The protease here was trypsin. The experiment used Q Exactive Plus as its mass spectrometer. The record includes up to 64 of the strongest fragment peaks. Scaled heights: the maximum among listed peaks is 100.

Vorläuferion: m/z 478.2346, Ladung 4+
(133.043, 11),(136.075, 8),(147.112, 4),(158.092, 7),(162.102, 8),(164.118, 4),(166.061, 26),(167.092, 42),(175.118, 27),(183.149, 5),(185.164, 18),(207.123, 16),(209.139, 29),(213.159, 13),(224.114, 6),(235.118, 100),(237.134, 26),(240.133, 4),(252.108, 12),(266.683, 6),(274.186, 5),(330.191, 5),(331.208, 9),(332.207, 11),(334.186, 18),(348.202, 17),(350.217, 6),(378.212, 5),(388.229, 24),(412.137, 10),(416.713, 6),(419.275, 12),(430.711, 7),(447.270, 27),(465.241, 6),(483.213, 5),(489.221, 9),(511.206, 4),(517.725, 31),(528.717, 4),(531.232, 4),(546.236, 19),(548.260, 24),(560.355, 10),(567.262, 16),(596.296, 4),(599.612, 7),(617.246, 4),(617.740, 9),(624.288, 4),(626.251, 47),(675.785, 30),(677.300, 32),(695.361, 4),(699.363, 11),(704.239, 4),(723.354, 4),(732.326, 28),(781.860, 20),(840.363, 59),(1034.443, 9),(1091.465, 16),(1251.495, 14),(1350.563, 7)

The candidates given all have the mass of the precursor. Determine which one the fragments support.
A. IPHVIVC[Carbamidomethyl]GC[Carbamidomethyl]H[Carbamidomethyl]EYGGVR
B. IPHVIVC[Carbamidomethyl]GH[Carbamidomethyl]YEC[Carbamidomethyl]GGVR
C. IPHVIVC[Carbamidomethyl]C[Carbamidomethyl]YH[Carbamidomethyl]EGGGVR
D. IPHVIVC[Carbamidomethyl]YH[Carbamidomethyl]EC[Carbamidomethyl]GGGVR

Answer B: IPHVIVC[Carbamidomethyl]GH[Carbamidomethyl]YEC[Carbamidomethyl]GGVR. Count the b and y ions that match: 19 for A, 22 for B, 18 for C and 18 for D.

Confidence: very likely
Annotated peaks: 175.118 is y1 | 274.186 is y2 | 331.208 is y3 | 388.229 is y4 | 548.260 is y5 | 677.300 is y6 | 840.363 is y7 | 1034.443 is y8 | 517.725 is y8++ | 1091.465 is y9 | 546.236 is y9++ | 1251.495 is y10 | 626.251 is y10++ | 1350.563 is y11 | 675.785 is y11++ | 732.326 is y12++ | 781.860 is y13++ | 567.262 is y14+++ | 599.612 is y15+++ | 348.202 is b3 | 447.270 is b4 | 560.355 is b5 | 158.092 is y1-NH3 | 531.232 is y5-NH3 | 617.246 is y10-H2O++ | 617.740 is y10-NH3++ | 330.191 is b3-H2O | 183.149 is a2 | 419.275 is a4 | 185.164 is VI-CO internal | 207.123 is PH-CO internal | 209.139 is HV-CO internal | 213.159 is VI internal | 224.114 is GH[Carbamidomethyl]-CO internal | 235.118 is PH internal | 237.134 is HV internal | 252.108 is GH[Carbamidomethyl] internal | 334.186 is PHV internal | 350.217 is HVI internal | 412.137 is C[Carbamidomethyl]GH[Carbamidomethyl] internal | 511.206 is VC[Carbamidomethyl]GH[Carbamidomethyl] internal | 133.043 is imm. C(cam) | 136.075 is imm. Y